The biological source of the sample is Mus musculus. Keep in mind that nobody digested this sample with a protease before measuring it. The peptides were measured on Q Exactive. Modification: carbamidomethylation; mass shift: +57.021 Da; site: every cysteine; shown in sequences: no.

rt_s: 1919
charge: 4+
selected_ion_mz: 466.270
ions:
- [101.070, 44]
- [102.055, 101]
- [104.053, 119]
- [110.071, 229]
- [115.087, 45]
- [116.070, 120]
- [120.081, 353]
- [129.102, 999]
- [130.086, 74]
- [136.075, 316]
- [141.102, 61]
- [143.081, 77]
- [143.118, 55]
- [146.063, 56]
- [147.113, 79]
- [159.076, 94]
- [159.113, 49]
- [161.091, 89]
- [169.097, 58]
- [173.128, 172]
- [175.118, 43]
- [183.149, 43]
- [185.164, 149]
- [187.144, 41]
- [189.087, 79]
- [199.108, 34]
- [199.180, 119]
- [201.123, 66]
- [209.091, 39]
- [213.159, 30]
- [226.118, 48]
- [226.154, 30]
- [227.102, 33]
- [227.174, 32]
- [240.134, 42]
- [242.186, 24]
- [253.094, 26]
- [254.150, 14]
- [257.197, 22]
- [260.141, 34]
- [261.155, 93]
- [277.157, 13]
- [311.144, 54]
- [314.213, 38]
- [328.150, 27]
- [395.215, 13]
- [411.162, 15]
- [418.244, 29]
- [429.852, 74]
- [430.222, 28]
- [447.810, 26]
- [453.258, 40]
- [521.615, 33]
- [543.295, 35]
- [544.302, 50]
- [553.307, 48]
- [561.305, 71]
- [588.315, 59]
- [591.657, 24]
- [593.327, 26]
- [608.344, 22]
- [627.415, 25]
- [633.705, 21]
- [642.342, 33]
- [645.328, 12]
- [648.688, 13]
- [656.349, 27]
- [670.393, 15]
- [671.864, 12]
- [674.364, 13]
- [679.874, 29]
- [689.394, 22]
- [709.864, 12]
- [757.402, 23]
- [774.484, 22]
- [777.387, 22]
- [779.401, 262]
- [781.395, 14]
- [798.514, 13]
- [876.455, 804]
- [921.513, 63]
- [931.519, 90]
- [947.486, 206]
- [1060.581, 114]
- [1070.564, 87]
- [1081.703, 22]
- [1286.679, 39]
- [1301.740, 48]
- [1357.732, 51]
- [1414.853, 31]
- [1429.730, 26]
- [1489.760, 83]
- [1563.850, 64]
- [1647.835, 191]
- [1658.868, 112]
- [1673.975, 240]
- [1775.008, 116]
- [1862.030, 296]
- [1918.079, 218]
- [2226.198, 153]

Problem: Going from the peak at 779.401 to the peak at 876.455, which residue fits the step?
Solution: The gap amounts to 97.054; the matching residue is proline (P) at residue mass 97.053.

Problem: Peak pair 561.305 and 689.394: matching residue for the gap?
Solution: The spacing comes out at 128.089. That corresponds to lysine (K), residue mass 128.095.

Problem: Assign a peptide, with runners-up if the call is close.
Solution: STMKIKIIAPPERKYS (confidence 99%)

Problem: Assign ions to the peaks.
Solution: [(876.455, "y7"), (136.075, "immonium Y"), (779.401, "y6"), (1673.975, "y14"), (947.486, "y8"), (104.053, "immonium M"), (1775.008, "y15"), (1060.581, "y9"), (102.055, "immonium E"), (161.091, "a2"), (189.087, "b2"), (561.305, "b5"), (1301.740, "y11"), (553.307, "y4"), (543.295, "b5-H2O"), (199.108, "y3^2"), (1414.853, "y12"), (430.222, "y7-NH3^2"), (689.394, "b6"), (277.157, "y4^2"), (674.364, "internal PERKY")]

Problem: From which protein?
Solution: Actin, cytoplasmic 2 (Actg1, P63260), residues 323 to 338 (shared; other genes: 6).

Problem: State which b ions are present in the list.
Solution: b2, b5 and b6.

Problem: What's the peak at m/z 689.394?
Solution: Identity of m/z 689.394: b6 - the first 6 residues (STMKIK), charge 1+.